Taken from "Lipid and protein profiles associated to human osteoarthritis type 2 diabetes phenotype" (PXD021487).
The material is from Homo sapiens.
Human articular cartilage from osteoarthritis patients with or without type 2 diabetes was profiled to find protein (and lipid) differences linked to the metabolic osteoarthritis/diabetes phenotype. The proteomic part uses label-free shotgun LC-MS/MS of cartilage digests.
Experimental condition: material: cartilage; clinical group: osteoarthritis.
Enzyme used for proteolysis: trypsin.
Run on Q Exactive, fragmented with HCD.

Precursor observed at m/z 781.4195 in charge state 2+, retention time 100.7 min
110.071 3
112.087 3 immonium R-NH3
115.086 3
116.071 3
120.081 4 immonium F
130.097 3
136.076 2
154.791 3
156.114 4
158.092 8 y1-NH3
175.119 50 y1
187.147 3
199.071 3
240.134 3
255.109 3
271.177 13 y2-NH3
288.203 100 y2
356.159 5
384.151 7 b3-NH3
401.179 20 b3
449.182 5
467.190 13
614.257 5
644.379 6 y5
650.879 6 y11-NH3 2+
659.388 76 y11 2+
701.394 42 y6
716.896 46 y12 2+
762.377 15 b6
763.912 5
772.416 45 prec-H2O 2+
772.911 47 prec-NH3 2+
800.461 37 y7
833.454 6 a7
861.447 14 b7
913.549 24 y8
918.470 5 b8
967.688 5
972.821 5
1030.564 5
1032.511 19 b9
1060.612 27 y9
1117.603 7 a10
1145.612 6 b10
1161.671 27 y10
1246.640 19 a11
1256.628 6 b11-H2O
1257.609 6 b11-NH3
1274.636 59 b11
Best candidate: EDRTFLVGNLEIR
Assignment confidence: 99%
PTMs: none; Precursor error: -1.0 ppm; Matched intensity: 90%; Bonds covered: 12 of 12; Source protein: Cartilage intermediate layer protein 1 (CILP, O75339); Taxon: Homo sapiens; Residues whose order the peaks leave open: none